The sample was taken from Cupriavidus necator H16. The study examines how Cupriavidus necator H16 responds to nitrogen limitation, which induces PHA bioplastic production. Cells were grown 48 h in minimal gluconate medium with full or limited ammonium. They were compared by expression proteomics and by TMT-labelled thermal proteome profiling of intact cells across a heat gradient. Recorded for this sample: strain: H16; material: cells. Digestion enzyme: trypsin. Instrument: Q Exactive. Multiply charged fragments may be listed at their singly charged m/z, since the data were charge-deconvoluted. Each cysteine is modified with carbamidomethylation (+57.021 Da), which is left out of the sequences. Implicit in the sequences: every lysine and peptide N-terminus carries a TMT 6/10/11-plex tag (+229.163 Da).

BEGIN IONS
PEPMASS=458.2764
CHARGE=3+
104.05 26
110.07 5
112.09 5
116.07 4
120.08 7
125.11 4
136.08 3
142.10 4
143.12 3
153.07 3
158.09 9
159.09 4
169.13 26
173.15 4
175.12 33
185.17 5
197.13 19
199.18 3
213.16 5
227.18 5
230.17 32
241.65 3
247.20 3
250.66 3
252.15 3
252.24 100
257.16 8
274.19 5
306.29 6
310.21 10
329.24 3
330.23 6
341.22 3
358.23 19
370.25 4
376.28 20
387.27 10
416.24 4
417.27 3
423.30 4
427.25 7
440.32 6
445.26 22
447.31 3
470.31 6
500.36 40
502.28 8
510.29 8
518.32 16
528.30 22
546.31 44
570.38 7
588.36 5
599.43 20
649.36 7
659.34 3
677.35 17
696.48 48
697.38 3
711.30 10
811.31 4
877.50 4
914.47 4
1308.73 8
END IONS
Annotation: y1 +R at 175.12; y2 +V at 274.19; y3 +L at 387.27; y4 +L at 500.36; y5 +V at 599.43; y6 +P at 696.48; b1 +Q at 358.23; b2 +S at 445.26; b3 +T at 546.31; b4 +M at 677.35; y1-NH3 at 158.09; y2-NH3 at 257.16; y3-NH3 at 370.25; b2-H2O at 427.25; b3-H2O at 528.30; b4-H2O at 659.34; a1 at 330.23; a2 at 417.27; a3 at 518.32; a4 at 649.36; PV-CO internal at 169.13; VL-CO internal at 185.17; PV internal at 197.13; LL-CO internal at 199.18; VL internal at 213.16; LL internal at 227.18; PVL internal at 310.21; PVLL internal at 423.30; immonium M at 104.05; immonium R-NH3 at 112.09; cleaved tag at 230.17
Proposed peptides:
1) QSTMPVLLVR | 99%
Mods: only the fixed ones | Matched intensity: 65% | Backbone bonds with an ion: 9 of 9 | Source protein: Universal stress protein (H16_A3519, Q0K5Z3) | Observed mass: 1371.807 Da